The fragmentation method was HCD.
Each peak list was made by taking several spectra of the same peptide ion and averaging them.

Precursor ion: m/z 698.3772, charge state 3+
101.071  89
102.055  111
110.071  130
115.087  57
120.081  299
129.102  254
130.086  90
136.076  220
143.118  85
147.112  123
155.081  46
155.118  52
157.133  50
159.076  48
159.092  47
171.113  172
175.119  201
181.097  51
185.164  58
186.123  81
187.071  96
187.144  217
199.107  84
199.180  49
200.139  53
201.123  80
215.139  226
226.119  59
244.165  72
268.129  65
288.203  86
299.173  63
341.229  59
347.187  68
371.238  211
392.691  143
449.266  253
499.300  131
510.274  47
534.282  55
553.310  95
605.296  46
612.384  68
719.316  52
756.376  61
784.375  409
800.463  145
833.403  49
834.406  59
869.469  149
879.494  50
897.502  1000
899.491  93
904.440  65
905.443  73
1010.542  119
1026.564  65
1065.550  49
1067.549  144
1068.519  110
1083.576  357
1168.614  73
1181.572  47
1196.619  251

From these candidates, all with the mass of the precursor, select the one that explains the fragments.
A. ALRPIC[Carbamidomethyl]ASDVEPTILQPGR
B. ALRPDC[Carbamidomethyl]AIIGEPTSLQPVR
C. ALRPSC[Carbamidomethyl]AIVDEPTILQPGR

Final answer: B, ALRPDC[Carbamidomethyl]AIIGEPTSLQPVR.

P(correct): 99%
Identified fragments: 101.07 (imm Q), 102.06 (imm E), 143.12 (int IG-CO), 157.13 (a2), 159.08 (int GE-CO), 171.11 (int IG), 175.12 (y1), 181.10 (int PT-H2O), 186.12 (y3^2), 187.07 (int GE), 199.11 (int PT), 201.12 (int SL), 226.12 (int QP), 341.23 (b3), 371.24 (y3), 392.69 (b7^2), 449.27 (y8^2), 499.30 (y4), 534.28 (b10^2), 553.31 (b5), 612.38 (y5), 756.38 (a7), 784.38 (b7), 800.46 (y7), 879.49 (y8-H2O), 897.50 (y8), 1010.54 (b9), 1026.56 (y9), 1065.55 (y10-H2O), 1067.55 (b10), 1083.58 (y10), 1168.61 (a11), 1196.62 (b11)